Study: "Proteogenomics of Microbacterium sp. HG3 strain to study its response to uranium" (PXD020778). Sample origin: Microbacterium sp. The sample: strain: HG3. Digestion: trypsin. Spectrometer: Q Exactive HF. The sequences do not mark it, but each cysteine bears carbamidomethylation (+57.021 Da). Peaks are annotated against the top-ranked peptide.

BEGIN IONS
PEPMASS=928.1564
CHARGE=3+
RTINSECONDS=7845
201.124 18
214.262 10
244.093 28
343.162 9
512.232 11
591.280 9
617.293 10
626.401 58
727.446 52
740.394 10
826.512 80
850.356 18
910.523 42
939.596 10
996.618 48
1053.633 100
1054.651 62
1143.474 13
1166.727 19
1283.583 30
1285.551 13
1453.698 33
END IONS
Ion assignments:
ion	m/z
y5	626.401
y6	727.446
y7	826.512
y8	939.596
y9	996.618
y10	1053.633
y11	1166.727
b12	1283.583
b14	1453.698
a2	201.124
Putative IDs:
1. DISGVNPRDDDVLGYLGGLVTPLLQR (fairly high, 90%)
Elemental formula: C122H200N34O40; Theoretical neutral mass: 2781.4661 Da; Cleavages seen: 9 of 25; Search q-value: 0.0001; Neutral mass: 2781.447 Da; Residues the ladder does not order: D1-V12, L13-G14, P22-R26